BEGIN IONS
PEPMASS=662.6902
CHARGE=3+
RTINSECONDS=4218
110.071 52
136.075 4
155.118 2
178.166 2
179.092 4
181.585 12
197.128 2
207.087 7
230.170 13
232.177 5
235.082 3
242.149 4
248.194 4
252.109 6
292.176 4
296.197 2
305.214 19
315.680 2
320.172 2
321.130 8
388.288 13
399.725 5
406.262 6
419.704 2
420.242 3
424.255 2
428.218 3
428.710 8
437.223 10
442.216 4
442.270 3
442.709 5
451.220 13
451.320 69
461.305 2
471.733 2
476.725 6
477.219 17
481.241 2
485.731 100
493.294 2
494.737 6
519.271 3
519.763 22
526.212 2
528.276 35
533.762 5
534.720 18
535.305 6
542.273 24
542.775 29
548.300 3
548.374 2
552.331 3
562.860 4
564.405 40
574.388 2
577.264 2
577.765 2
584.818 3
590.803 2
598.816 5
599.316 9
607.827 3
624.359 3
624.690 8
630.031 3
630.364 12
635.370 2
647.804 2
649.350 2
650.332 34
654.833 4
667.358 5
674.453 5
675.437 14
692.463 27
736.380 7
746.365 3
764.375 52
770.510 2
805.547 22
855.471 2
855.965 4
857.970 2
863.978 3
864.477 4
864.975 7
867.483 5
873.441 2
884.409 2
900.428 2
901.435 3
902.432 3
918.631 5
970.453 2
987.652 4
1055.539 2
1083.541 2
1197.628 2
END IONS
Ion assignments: immonium H at 110.071, internal LQ at 242.149, internal NH at 252.109, whole tag at 305.214, b1 at 406.262, b5-18^2+ at 442.216, b5-17^2+ at 442.709, b5^2+ at 451.220, y1 at 451.320, b6-98^2+ at 485.731, b6-17^2+ at 526.212, b6^2+ at 534.720, b2 at 535.305, b7-98^2+ at 542.273, b7-98^2+ isotope at 542.775, y7-98^2+ at 562.860, y2 at 564.405, b8-98^2+ at 598.816, precursor-98^3+ at 630.031, b8^2+ at 647.804, b3 at 650.332, y3-18 at 674.453, y3-17 at 675.437, y3 at 692.463, a4 at 736.380, b4-18 at 746.365, b4 at 764.375, y4 at 805.547, a5 at 873.441, b5-17 at 884.409, b5 at 901.435, b5 isotope at 902.432, y5 at 918.631, b6-98 at 970.453, y6-98 at 987.652, b7-98 at 1083.541
Peptide: [+304.2071]-TEDNHS[+79.9663]ILQIK[+304.2071] [99%]
Modified residues: a TMTpro tag on the N-terminus, phosphorylation on S6 and a TMTpro tag on K11; Elemental formula: C71[13C]14H143N18[15N]4O29P; Calculated mass: 1985.0480 Da; Matched intensity: 64%; Cleavages seen: 10 of 10; Protein match: Major facilitator superfamily domain-containing protein, putative (PF3D7_1440800, Q8IL62); Species: Plasmodium falciparum; Order not fixed by the main ion series: none

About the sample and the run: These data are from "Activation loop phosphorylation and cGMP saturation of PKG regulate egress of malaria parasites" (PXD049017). The material is from Plasmodium falciparum 3D7. The sample: strain: 3D7; material: schizonts; treatment: compound 2 for 2 h then washout for 15 min; extract: phosphopeptides (SMOAC TiO2 and Fe-NTA), high pH reversed-phase fraction; tmt mix: PKG-GFP control, pkg T695A and pkg T695E lines (rapamycin treated), 3 biological x 2 technical replicates; fraction: 4. Protein digestion was performed with trypsin. MS2 spectra: HCD, acquired on Orbitrap Eclipse.